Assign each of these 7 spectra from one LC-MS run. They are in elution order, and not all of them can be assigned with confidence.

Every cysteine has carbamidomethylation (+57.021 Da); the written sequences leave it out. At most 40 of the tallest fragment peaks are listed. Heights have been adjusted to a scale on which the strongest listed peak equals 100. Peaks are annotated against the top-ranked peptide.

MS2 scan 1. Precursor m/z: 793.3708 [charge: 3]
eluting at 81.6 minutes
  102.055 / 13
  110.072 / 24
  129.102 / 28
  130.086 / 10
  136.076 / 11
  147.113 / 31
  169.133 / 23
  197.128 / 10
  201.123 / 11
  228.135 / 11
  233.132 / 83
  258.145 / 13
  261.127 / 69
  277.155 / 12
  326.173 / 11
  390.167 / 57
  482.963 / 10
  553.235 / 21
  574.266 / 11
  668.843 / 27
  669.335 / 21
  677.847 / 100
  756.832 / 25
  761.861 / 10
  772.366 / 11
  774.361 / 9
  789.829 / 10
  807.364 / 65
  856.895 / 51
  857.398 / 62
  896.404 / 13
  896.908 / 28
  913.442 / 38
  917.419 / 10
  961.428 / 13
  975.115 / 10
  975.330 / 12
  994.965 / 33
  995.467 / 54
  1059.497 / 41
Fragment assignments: 102.055 = imm. E | 110.072 = imm. H | 129.102 = y1-H2O | 130.086 = y1-NH3 | 136.076 = imm. Y | 147.113 = y1 | 197.128 = b2-CH4SO | 201.123 = int(VT) | 233.132 = a2 | 258.145 = y2-NH3 | 261.127 = b2 | 277.155 = int(YL) | 326.173 = b3-CH4SO | 390.167 = b3 | 553.235 = b4 | 756.832 = y13 2+ | 774.361 = y6 | 807.364 = y14 2+ | 856.895 = y15 2+ | 857.398 = y7-H2O | 913.442 = y16 2+ | 994.965 = y17 2+ | 995.467 = y17 2+ M+1 | 1059.497 = y18 2+
Top hit: M(ox)LEYLVTGGQEHETNEQQQK
Est. probability: 90%
Monoisotopic mass: 2377.0856 Da
Stretches of unproven order: M1-L2, G8-T14, N15-Q19

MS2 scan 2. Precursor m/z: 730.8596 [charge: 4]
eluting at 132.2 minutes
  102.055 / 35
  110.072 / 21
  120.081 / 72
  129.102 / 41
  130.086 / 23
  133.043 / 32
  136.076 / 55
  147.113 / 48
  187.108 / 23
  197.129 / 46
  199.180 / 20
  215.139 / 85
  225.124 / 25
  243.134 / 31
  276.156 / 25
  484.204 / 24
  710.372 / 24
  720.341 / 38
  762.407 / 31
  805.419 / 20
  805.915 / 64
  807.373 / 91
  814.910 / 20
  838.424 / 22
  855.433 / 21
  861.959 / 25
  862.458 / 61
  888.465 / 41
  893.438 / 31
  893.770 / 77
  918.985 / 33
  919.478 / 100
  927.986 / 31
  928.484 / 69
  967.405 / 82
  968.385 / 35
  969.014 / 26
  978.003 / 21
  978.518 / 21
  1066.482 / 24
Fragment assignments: 102.055 = a1 | 129.102 = y1-H2O | 130.086 = y1-NH3 | 133.043 = imm. C(cam) | 147.113 = y1 | 215.139 = a2 | 225.124 = b2-H2O | 243.134 = b2 | 276.156 = y2 | 484.204 = y8 2+ | 720.341 = y6 | 805.419 = b14-H2O 2+ | 805.915 = b14-NH3 2+ | 807.373 = y7 | 861.959 = b15-H2O 2+ | 862.458 = b15-NH3 2+ | 893.438 = y23 3+ | 893.770 = y23 3+ M+1 | 918.985 = b16-H2O 2+ | 919.478 = b16-NH3 2+ | 927.986 = b16 2+ | 967.405 = y8 | 969.014 = b17-NH3 2+ | 1066.482 = y9
Top hit: ELDSLNSDRLRTVQLNVCSSEEVEK
Est. probability: 90%
Monoisotopic mass: 2919.4244 Da
Stretches of unproven order: E1-L2, D3-N16, S20-V23

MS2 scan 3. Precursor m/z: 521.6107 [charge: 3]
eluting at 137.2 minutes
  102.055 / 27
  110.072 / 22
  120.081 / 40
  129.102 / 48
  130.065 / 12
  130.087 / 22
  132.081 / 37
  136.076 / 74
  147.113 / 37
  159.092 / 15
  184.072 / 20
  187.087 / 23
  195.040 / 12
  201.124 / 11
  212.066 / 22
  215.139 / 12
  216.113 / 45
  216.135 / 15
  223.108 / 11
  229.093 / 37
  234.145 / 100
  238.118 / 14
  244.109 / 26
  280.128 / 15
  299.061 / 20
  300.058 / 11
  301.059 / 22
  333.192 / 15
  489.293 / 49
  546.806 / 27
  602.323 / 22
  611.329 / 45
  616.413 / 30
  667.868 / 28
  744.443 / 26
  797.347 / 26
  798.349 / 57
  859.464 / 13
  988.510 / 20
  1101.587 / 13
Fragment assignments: 102.055 = imm. E | 120.081 = imm. F | 129.102 = y1-H2O | 130.087 = y1-NH3 | 147.113 = y1 | 212.066 = b2-NH3 | 216.135 = y2-H2O | 229.093 = b2 | 234.145 = y2 | 489.293 = y8 2+ | 546.806 = y9 2+ | 602.323 = y10-H2O 2+ | 611.329 = y10 2+ | 667.868 = y11 2+
Top hit: NNIEDVRLFLDSK
Est. probability: 99%
Monoisotopic mass: 1561.8100 Da
Stretches of unproven order: V6-D11

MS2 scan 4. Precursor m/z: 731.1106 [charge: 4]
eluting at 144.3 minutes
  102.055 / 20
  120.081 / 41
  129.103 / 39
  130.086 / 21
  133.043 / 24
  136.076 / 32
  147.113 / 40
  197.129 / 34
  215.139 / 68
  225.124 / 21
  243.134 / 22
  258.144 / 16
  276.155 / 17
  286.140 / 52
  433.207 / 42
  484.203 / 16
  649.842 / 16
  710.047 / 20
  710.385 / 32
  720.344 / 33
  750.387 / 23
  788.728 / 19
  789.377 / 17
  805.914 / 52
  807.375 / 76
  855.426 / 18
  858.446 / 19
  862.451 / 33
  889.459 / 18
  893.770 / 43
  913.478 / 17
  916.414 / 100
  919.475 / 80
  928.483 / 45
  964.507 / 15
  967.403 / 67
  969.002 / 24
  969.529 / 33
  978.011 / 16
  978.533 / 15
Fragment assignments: 102.055 = a1 | 129.103 = y1-H2O | 130.086 = y1-NH3 | 133.043 = imm. C(cam) | 147.113 = y1 | 215.139 = a2 | 225.124 = b2-H2O | 243.134 = b2 | 258.144 = y2-H2O | 276.155 = y2 | 484.203 = y8 2+ | 720.344 = y6 | 750.387 = b13 2+ | 788.728 = y20 3+ | 805.914 = b14-NH3 2+ | 807.375 = y7 | 855.426 = y22 3+ | 862.451 = b15-NH3 2+ | 893.770 = y23 3+ | 919.475 = b16-H2O 2+ | 928.483 = b16 2+ | 967.403 = y8 | 969.002 = b17-H2O 2+ | 978.011 = b17 2+
Top hit: ELDSLNSDRLRTVQLN(deam)VCSSEEVEK
Est. probability: 50%
Other possibilities: ELDSLNSDRLRTVQ(deam)LNVCSSEEVEK 30%; ELDSLN(deam)SDRLRTVQLNVCSSEEVEK 10%

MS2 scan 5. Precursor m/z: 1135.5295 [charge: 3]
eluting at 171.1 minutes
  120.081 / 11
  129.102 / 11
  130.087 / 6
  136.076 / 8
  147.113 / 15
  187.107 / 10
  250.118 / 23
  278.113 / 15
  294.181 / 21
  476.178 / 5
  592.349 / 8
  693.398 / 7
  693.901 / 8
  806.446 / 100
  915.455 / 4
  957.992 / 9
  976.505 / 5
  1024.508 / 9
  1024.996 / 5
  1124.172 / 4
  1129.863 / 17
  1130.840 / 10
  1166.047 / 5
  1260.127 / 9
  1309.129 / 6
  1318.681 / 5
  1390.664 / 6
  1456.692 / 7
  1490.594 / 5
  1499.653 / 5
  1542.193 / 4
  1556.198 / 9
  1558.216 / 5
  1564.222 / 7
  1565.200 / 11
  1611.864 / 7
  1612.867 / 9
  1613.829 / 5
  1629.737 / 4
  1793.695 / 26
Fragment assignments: 120.081 = imm. F | 129.102 = y1-H2O | 130.087 = y1-NH3 | 136.076 = imm. Y | 147.113 = y1 | 250.118 = a2 | 278.113 = b2 | 294.181 = y2 | 476.178 = b4-H2O | 592.349 = y6 | 693.398 = y13 2+ | 693.901 = y13 2+ M+1 | 806.446 = y15 2+ | 957.992 = y18 2+ | 1129.863 = precursor-NH3 3+ | 1309.129 = y24 2+ | 1390.664 = y25 2+ | 1490.594 = b12 | 1499.653 = b27 2+ | 1556.198 = b28 2+ | 1564.222 = y28 2+ | 1611.864 = y15 | 1612.867 = y15 M+1 | 1629.737 = b29 2+ | 1793.695 = b15
Top hit: NYSEMYVTCARDGMDPEGLLRQPEAGGIFK
Est. probability: 90%
Monoisotopic mass: 3403.5635 Da
Stretches of unproven order: N1-Y2, S3-M5, V7-D12, G13-D15, P16-E17, G18-E24, A25-G27

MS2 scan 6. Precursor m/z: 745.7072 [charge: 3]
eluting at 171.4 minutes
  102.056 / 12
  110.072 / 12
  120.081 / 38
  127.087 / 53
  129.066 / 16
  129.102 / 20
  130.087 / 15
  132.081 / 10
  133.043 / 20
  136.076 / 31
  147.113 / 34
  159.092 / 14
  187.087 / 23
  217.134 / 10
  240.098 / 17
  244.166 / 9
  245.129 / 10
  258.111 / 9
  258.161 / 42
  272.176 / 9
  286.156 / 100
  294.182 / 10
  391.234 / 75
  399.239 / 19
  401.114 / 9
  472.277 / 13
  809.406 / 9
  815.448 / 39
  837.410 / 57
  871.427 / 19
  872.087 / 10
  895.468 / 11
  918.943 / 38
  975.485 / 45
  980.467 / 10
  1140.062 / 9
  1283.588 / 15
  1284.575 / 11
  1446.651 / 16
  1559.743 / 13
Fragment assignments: 102.056 = imm. E | 120.081 = imm. F | 129.102 = y1-H2O | 130.087 = y1-NH3 | 136.076 = imm. Y | 147.113 = y1 | 159.092 = imm. W | 217.134 = int(PF-CO) | 245.129 = int(PF) | 258.161 = a2 | 286.156 = b2 | 294.182 = y2 | 391.234 = y3 | 399.239 = b3 | 837.410 = y15 2+ | 918.943 = y16 2+ | 975.485 = y17 2+ | 1559.743 = y14-NH3
Top hit: VWIYPEGTRNDN(deam)GDLLPFK
Est. probability: 70%
Other possibilities: VWIYPEGTRN(deam)DNGDLLPFK 20%

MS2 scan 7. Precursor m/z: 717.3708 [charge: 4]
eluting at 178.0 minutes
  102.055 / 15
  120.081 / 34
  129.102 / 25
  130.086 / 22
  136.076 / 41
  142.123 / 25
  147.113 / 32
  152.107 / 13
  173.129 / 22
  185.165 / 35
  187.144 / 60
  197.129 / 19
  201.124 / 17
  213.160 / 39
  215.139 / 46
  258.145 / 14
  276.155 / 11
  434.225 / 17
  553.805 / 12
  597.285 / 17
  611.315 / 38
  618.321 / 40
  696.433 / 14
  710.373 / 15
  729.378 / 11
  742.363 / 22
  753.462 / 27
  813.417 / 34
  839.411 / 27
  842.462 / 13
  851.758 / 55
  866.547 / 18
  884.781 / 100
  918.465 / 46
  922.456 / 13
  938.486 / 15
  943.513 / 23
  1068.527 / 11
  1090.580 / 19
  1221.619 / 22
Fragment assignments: 102.055 = imm. E | 120.081 = imm. F | 129.102 = y1-H2O | 130.086 = y1-NH3 | 136.076 = imm. Y | 147.113 = y1 | 173.129 = int(TV-CO) | 187.144 = a2 | 197.129 = b2-H2O | 201.124 = int(TV) | 215.139 = b2 | 258.145 = y2-H2O | 276.155 = y2 | 553.805 = y9 2+ | 611.315 = y10 2+ | 742.363 = y12 2+ | 813.417 = y21 3+ | 851.758 = y22 3+ | 884.781 = y23 3+ | 918.465 = y24 3+ | 1221.619 = y10
Top hit: LTVDSAIARDLIDFDDRQQIYAAEK
Est. probability: 90%
Monoisotopic mass: 2865.4509 Da
Stretches of unproven order: S5-D13, F14-D15, R17-A23

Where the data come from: The sample comes from Homo sapiens. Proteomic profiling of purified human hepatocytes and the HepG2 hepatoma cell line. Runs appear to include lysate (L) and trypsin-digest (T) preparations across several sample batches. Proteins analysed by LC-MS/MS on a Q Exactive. Experimental condition: method: Q Exactive, LC-MS/MS. Digested with trypsin. The spectra were recorded with HCD fragmentation.